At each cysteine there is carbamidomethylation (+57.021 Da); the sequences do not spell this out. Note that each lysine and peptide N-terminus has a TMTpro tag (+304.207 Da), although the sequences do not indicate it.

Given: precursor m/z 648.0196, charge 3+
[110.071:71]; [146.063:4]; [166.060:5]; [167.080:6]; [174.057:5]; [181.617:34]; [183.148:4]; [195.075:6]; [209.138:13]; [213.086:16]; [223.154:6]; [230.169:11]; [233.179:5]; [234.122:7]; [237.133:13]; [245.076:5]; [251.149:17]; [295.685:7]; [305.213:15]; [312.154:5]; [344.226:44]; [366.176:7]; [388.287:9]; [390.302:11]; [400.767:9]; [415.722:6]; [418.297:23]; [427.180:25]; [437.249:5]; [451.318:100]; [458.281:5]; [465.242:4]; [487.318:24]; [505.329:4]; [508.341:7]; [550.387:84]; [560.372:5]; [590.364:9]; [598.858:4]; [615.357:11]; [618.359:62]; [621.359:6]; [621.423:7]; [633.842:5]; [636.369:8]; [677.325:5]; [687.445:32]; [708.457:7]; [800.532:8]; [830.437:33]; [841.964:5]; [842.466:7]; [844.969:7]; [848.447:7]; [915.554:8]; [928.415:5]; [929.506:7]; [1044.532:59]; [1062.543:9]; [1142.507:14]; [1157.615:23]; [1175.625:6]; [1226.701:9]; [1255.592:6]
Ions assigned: y1 +K (451.318), y2 +V (550.387), y3 +H (687.445), y3^2 (344.226), y4 +L (800.532), y4^2 (400.767), y5 +D (915.554), y5^2 (458.281), y8 +PDV (1226.701), b1 +I (418.297), b5 (928.415), b7 +VD (1142.507), b8 +L (1255.592), b2-H3PO4 (487.318), b3-H3PO4 (618.359), b5-H3PO4 (830.437), b6-H3PO4 (929.506), b7-H3PO4 (1044.532), b8-H3PO4 (1157.615), a1 (390.302), precursor-H3PO4^3 (615.357), internal-HV-CO (209.138), internal-PD (213.086), internal-LH-CO (223.154), internal-HV (237.133), internal-LH (251.149), internal-PDV (312.154), internal-DLH (366.176), internal-PDVD (427.180), internal-VDLH (465.242), internal-PDVDLH (677.325), immonium H (110.071), intact tag (305.213)
ID: IS(ph)MPDVDLHVK, 0.99
PTMs: phosphorylation on S2
Precursor error: +4.0 ppm
Explained intensity: 78%
Bonds covered: 8 of 10
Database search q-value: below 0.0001
Source protein: Neuroblast differentiation-associated protein AHNAK (AHNAK, Q09666)
Residues: 697-707
Taxon: Homo sapiens
Measured neutral mass: 1941.037 Da
Residues the ladder does not order: S2-M3, P4-D5

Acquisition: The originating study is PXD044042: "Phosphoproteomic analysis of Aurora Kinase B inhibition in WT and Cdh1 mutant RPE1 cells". Derived from Homo sapiens. Experimental condition: strain: RPE1; material: cells; tmt mix: wild type and Cdh1 mutant, barasertib and untreated. Digest: trypsin. The mass spectrometer used was Orbitrap Eclipse, with HCD as the fragmentation method.